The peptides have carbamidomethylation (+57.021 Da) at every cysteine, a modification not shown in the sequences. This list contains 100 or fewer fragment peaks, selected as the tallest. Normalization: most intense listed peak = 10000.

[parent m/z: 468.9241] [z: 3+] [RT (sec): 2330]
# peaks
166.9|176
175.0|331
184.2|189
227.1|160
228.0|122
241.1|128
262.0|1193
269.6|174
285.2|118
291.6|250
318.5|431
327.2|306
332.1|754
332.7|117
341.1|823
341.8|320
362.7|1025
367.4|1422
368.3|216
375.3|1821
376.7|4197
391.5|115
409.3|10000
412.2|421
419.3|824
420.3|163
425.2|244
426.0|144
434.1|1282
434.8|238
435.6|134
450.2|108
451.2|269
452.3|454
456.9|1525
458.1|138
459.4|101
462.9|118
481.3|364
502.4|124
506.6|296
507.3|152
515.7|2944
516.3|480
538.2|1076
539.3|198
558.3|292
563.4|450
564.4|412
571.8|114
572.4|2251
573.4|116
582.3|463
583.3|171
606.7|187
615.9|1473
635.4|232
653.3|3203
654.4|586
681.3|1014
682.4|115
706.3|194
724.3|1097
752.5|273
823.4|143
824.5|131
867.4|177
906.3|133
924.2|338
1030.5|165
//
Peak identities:
mz,ion
175.0,y1 +R
262.0,y2 +S
375.3,y3 +I
538.2,y4 +Y
653.3,y5 +D
327.2,y5 2+
724.3,y6 +A
362.7,y6 2+
823.4,y7 +V
412.2,y7 2+
481.3,b4
582.3,b5 +T
291.6,b5 2+
681.3,b6 +V
341.1,b6 2+
752.5,b7 +A
376.7,b7 2+
867.4,b8 +D
434.1,b8 2+
515.7,b9 2+ +Y
572.4,b10 2+ +I
332.1,b6-H2O 2+
425.2,b8-H2O 2+
563.4,b10-H2O 2+
615.9,b11 2+ or y11-H2O 2+
539.3,y4 isotope
583.3,b5 isotope
654.4,y5 isotope
682.4,b6 isotope
Likeliest peptide: RQPVTVADYISR [99%]
Chemical formula: C61H101N19O19
Calculated monoisotopic mass: 1403.7521 Da
Mass error: -1.2 ppm
Share of listed intensity explained: 57%
Cleavages seen: 8 of 11
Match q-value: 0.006
Observed mass: 1403.750 Da
Termini: one end was not made by the enzyme
Residues the ladder does not order: R1-V4

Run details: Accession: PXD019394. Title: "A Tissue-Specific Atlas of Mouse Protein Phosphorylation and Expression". Sampled organism(s): Mus musculus. The protease here was trypsin. Fragmentation was carried out by CID, with LTQ Orbitrap as the instrument. Low-resolution MS/MS; allow 0.5 m/z on fragment masses.